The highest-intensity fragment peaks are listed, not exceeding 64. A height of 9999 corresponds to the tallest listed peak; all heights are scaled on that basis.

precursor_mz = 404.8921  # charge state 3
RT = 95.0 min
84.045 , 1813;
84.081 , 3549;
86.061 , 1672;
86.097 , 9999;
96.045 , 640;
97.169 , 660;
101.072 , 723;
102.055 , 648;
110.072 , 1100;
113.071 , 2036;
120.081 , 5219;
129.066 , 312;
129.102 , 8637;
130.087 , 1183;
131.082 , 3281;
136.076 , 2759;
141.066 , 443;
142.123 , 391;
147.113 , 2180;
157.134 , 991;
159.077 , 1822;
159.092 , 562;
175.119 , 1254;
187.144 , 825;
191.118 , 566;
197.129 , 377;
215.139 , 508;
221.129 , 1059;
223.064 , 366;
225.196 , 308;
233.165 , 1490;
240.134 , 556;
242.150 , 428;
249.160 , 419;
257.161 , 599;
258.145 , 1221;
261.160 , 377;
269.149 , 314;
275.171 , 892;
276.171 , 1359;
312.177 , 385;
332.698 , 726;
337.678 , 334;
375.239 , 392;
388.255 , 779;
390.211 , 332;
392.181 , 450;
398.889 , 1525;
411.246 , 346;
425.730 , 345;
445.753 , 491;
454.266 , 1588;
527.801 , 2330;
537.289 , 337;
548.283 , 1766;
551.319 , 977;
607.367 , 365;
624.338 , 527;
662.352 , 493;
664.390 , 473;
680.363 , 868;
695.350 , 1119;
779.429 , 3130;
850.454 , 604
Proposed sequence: GTFKVEYLQK
Reliability: confident, 99%
Close rivals: none in contention
Modified residues: none
Monoisotopic mass: 1211.6550 Da
Mass error: -0.5 ppm
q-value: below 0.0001
Measured neutral mass: 1211.654 Da
Stretches of unproven order: G1-T2
Annotation:
ion	m/z
immonium L/I	86.097
y1-H2O	129.102
immonium F	120.081
immonium K-NH3	84.081
a2	131.082
y6	779.429
immonium Y	136.076
y8^2+	527.801
y1	147.113
b2	159.077
immonium E-H2O	84.045
y7^2+	454.266
precursor-H2O^3+	398.889
FK internal	276.171
y2-NH3	258.145
y1-NH3	130.087
y4	551.319
y2	275.171
y5	680.363
y3	388.255
immonium Q	101.072
immonium E	102.055
y2-H2O	257.161
b6	662.352
y7-NH3^2+	445.753
VEY internal	392.181
b2-H2O	141.066
LQ internal	242.150
FKV internal	375.239

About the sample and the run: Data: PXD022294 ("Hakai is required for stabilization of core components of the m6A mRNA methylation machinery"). Sample organism: Drosophila melanogaster. Experimental condition: strain: S2R+; material: cells; genotype: control knockdown (lacZ dsRNA). Proteolysis: trypsin. Fragmentation: HCD; instrument: Q Exactive Plus.